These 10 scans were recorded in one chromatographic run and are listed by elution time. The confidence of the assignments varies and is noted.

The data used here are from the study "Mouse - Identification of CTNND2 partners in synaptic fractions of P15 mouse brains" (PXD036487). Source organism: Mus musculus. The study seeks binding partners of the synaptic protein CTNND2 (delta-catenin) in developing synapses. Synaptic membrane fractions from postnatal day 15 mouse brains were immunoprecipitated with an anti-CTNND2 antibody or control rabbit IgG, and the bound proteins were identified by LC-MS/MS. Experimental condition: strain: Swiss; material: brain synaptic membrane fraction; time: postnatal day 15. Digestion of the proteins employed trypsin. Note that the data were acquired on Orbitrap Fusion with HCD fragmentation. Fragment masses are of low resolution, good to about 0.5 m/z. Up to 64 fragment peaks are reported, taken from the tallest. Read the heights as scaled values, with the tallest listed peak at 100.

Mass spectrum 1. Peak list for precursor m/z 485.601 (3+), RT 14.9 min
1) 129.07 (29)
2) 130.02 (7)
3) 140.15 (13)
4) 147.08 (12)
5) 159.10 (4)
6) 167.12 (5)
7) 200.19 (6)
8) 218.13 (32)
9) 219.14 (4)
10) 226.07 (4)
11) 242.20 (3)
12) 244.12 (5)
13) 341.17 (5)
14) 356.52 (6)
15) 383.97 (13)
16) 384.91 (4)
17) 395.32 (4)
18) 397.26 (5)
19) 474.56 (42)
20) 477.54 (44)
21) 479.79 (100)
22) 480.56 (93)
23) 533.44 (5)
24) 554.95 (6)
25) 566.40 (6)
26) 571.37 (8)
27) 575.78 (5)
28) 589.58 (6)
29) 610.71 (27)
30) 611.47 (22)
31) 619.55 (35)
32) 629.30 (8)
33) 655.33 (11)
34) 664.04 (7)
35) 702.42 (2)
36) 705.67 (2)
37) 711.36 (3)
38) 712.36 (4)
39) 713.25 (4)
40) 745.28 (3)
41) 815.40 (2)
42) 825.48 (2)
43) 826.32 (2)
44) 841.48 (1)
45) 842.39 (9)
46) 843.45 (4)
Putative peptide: unidentified

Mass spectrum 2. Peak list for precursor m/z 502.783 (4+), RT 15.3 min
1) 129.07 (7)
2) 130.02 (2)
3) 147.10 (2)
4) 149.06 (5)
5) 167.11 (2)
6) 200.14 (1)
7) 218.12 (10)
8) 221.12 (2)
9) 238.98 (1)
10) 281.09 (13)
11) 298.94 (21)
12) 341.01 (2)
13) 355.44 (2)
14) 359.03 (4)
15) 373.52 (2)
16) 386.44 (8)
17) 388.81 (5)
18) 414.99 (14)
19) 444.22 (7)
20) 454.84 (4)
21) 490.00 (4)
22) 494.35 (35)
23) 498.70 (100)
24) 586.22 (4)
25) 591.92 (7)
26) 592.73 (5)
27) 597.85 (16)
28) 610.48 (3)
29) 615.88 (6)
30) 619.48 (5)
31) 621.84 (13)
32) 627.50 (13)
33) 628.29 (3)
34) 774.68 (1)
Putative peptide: VAVAGSSPNVLLQNPTLEAK
Match confidence: fairly confident
Also possible: none found
Bonds covered: 3 of 19; Protein match: Uncharacterized protein (Abcg4, Q9CU34)
Fragment ions:
  147.10 y1
  218.12 y2
  281.09 y5(2+)
  129.07 y1-H2O

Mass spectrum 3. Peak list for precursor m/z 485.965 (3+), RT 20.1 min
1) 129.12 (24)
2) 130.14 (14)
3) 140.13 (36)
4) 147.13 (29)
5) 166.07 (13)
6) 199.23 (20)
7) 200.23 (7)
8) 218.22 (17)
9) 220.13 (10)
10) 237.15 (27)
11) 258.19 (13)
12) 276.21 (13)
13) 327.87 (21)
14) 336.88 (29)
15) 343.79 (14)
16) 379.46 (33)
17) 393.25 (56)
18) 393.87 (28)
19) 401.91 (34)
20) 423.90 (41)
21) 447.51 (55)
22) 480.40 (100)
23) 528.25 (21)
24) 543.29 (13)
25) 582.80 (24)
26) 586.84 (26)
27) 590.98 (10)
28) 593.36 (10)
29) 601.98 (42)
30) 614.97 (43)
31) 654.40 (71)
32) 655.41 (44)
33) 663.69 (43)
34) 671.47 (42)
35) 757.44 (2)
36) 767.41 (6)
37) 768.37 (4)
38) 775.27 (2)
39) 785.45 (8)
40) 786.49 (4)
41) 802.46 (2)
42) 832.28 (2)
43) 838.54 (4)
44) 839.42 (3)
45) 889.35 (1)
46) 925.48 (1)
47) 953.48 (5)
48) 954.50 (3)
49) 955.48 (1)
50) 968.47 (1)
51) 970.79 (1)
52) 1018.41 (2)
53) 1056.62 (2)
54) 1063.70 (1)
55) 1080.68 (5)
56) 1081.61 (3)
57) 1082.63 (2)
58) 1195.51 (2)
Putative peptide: unknown

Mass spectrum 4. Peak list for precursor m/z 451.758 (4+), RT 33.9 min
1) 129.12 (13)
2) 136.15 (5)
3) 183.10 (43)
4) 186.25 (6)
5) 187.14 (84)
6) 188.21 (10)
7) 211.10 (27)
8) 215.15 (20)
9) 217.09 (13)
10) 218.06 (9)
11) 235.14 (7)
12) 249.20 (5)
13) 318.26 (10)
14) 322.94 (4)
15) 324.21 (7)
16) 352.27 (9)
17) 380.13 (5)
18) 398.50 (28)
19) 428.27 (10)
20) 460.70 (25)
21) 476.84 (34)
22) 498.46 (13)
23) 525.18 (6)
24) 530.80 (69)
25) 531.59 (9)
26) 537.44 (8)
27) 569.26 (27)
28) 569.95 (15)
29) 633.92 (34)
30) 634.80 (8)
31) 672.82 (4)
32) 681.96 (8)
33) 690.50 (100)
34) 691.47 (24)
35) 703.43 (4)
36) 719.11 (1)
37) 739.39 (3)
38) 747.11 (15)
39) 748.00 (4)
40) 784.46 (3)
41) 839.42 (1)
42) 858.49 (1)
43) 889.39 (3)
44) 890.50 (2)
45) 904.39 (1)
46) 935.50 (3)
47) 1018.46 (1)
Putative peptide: TLPILEGKPPERPSNR
Match confidence: fairly confident
Also possible: none found
Bonds covered: 7 of 15; Protein match: Splicing factor, suppressor of white-apricot homolog (Sfswap, Q3USH5)
Fragment ions:
  428.27 y7(2+)
  476.84 y8(2+)
  318.26 y8(3+)
  569.26 y10(2+)
  633.92 y11(2+)
  690.50 y12(2+)
  460.70 y12(3+)
  747.11 y13(2+)
  498.46 y13(3+)
  530.80 y14(3+)
  215.15 b2
  935.50 y8-NH3
  187.14 a2

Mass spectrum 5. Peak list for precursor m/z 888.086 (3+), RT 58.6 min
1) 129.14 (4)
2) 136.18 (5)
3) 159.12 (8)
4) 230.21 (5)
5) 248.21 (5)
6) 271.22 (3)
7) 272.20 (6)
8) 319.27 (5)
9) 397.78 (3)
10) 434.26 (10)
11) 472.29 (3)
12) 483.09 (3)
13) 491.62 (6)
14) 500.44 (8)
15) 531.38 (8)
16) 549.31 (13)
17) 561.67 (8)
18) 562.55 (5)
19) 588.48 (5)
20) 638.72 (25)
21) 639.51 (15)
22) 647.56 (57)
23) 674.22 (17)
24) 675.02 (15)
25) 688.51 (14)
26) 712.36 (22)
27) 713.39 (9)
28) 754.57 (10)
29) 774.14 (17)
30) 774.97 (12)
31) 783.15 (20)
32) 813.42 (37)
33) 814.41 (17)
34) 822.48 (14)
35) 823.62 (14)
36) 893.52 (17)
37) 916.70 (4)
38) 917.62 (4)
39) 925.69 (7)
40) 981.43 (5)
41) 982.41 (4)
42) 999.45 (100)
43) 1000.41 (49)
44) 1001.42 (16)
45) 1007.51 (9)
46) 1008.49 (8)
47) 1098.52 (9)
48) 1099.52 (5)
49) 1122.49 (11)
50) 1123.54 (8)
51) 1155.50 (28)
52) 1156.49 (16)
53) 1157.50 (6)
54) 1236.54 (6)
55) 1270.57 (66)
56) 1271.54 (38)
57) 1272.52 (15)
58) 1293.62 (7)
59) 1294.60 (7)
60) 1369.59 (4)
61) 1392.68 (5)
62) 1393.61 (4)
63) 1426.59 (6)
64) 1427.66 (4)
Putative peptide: unassigned

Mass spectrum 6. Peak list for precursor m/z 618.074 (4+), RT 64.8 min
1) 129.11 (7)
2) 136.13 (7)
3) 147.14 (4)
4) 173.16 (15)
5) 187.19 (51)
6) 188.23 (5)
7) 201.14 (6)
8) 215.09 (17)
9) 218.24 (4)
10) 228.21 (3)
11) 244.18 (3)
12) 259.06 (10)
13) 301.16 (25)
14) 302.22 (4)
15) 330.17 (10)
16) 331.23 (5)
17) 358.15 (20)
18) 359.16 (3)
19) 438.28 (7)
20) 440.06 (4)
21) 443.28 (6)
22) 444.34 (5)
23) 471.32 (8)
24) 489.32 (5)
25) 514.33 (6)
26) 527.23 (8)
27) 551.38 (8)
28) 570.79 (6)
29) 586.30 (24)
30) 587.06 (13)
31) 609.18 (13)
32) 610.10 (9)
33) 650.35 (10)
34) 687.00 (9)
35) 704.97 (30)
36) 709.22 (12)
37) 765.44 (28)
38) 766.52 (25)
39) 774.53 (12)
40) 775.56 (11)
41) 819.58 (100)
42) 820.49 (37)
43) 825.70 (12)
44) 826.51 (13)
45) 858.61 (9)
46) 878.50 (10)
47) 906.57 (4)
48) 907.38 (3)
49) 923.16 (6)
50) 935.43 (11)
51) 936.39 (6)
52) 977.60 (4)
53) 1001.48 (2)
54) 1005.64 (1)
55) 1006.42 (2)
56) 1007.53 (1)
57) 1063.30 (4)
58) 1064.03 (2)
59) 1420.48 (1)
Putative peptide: unassigned

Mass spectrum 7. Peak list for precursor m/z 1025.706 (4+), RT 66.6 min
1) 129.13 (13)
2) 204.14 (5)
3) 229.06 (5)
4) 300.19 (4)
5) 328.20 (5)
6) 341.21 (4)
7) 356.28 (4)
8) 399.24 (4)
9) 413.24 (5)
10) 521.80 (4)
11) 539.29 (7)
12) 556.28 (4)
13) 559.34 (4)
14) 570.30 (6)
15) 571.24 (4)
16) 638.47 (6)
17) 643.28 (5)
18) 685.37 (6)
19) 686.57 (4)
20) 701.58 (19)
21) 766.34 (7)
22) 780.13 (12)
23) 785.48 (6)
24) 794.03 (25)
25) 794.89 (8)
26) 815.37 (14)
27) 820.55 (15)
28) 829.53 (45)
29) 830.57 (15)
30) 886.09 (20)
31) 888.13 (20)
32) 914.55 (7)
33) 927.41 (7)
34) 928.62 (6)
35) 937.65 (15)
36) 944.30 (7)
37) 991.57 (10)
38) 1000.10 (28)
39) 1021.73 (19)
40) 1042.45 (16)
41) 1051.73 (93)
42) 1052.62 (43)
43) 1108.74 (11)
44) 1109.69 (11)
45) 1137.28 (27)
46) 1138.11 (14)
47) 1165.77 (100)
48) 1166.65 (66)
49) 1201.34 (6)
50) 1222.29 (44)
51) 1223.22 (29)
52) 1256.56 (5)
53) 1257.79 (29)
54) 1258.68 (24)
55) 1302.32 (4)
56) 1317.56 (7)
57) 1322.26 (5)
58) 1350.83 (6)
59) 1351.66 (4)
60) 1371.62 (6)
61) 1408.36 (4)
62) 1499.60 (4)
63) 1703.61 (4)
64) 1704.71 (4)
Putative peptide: VGAKGPQQDSDSDDGEALGGNPMVAGFQDDVDIEDQTHGK
Match confidence: confident
Also possible: none found
Bonds covered: 25 of 39; Protein match: Rab-like protein 6 (Rabl6, Q5U3K5)
Fragment ions:
  204.14 y2
  341.21 y3
  570.30 y5
  685.37 y6
  927.41 y8
  1042.45 y9
  521.80 y9(2+)
  1256.56 y11
  1371.62 y12
  1499.60 y13
  1703.61 y15
  888.13 y16(2+)
  937.65 y17(2+)
  1051.73 y19(2+)
  1108.74 y20(2+)
  1137.28 y21(2+)
  1165.77 y22(2+)
  1222.29 y23(2+)
  815.37 y23(3+)
  1257.79 y24(2+)
  1322.26 y25(2+)
  1350.83 y26(2+)
  1408.36 y27(2+)
  356.28 b4
  413.24 b5
  638.47 b7
  766.34 b8
  643.28 b13(2+)
  794.03 b16(2+)
  829.53 b17(2+)
  886.09 b18(2+)
  914.55 b19(2+)
  1000.10 b21(2+)
  820.55 b17-H2O(2+)
  328.20 a4
  129.13 a2 or y1-H2O
  1704.71 y15 M+1

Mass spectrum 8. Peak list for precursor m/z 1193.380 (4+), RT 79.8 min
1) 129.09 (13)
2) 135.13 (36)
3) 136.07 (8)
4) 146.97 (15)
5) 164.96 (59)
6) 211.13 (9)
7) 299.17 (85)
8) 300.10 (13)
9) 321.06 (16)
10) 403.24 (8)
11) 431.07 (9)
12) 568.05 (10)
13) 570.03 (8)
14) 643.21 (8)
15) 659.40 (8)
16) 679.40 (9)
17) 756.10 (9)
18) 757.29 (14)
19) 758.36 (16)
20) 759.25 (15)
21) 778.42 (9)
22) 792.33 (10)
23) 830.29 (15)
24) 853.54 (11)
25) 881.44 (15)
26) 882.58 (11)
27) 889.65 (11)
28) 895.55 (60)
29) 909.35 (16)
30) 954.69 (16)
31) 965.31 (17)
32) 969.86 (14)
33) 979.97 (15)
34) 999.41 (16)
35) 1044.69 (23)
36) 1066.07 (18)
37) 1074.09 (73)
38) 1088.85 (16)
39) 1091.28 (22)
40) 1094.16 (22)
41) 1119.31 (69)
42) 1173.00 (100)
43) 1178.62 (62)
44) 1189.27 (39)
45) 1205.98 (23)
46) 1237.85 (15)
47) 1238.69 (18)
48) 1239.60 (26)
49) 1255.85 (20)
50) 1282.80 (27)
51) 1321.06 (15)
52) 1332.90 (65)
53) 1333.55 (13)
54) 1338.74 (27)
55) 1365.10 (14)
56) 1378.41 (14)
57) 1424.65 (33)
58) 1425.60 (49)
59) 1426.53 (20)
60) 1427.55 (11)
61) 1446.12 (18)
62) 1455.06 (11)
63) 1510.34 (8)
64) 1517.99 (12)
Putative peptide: no confident match

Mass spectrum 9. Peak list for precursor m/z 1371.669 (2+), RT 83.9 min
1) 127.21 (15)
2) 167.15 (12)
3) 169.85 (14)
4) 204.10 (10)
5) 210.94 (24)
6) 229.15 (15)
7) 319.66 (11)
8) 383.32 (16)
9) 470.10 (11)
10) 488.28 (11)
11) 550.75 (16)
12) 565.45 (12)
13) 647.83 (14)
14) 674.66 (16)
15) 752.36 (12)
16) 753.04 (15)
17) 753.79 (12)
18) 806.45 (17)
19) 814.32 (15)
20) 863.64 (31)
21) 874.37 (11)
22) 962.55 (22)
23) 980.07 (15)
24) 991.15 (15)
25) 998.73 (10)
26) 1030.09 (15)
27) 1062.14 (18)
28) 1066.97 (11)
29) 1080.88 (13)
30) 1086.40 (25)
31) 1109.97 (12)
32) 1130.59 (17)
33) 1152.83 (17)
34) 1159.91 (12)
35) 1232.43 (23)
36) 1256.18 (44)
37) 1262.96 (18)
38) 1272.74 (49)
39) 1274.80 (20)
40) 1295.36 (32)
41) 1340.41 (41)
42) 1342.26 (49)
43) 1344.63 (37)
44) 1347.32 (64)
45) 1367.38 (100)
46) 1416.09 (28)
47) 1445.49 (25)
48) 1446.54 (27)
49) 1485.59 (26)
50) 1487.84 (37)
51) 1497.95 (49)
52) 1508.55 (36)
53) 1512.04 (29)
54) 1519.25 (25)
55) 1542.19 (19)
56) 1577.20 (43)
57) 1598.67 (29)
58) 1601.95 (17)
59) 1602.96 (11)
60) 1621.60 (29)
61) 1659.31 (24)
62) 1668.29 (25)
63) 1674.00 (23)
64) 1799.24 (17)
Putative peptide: no reliable match

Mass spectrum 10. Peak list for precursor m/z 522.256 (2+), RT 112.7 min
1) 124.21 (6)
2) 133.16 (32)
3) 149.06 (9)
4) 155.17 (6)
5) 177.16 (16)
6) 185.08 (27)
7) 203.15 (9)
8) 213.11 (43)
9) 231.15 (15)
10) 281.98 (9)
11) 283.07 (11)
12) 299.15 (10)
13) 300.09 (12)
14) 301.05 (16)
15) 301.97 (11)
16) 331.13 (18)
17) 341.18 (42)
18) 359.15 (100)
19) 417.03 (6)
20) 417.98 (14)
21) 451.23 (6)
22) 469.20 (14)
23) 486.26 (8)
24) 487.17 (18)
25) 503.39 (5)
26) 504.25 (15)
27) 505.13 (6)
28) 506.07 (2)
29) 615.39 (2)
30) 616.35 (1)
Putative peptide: unknown